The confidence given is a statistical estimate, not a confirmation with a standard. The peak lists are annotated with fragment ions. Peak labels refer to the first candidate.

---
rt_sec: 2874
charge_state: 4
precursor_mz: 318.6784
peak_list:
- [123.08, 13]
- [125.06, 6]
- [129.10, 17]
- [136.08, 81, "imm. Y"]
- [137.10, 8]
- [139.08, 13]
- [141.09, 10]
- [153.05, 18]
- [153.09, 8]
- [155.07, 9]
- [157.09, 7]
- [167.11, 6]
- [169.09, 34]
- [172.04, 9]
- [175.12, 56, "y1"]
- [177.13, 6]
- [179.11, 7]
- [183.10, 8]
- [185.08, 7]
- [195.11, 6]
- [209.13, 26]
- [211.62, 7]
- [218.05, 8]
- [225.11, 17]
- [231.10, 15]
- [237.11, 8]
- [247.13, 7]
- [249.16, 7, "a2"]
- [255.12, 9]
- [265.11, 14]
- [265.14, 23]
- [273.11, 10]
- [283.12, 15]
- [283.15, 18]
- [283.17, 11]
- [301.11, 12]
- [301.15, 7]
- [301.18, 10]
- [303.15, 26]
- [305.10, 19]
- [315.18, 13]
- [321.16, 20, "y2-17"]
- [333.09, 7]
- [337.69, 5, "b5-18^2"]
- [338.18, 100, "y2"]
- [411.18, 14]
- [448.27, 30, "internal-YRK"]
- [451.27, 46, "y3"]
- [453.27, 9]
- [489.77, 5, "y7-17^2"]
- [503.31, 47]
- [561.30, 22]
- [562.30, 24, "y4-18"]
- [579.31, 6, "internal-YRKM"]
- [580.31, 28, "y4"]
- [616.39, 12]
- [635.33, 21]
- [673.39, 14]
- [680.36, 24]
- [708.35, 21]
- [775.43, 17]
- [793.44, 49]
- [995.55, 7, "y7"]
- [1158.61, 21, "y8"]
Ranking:
- LYRKMEIYR (99%)
Monoisotopic mass: 1270.6856 Da
Precursor mass error: -0.9 ppm
Intensity explained: 38%
Cleavages seen: 6 of 8

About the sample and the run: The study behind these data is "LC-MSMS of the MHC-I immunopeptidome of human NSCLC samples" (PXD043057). Material from Homo sapiens was analysed. Sample details: material: lung tumor tissue; clinical group: non-small cell lung carcinoma; extract: MHC class I immunoprecipitation (W6/32), eluted peptides. Protease: none. Spectra from orbitrap.